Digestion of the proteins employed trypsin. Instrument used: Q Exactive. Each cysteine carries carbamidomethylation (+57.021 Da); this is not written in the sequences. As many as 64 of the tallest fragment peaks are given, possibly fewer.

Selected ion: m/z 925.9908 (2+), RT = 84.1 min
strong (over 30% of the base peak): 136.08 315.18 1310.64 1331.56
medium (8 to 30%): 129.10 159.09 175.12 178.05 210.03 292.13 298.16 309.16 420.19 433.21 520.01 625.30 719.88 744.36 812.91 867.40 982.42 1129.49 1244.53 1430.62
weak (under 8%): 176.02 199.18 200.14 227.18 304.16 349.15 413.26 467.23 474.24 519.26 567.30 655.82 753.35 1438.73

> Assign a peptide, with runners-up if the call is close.
IIWKPQNNIPVDEER (99%)

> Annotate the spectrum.
175.12 is y(1), 304.16 is y(2), 433.21 is y(3), 744.36 is y(6), 1310.64 is y(11), 655.82 is y(11) 2+, 1438.73 is y(12), 719.88 is y(12) 2+, 812.91 is y(13) 2+, 227.18 is b(2), 413.26 is b(3), 199.18 is a(2), 567.30 is PQNNI internal, 159.09 is W immonium
Likely interfering peptide: AGYQVSDFDNGASAYER/2 at m/z 925.40, with 292.13 is b(3), 420.19 is b(4), 467.23 is y(3), 519.26 is b(5), 625.30 is y(5), 867.40 is y(8), 982.42 is y(9), 1244.53 is y(11), 1331.56 is y(12), 1430.62 is y(13)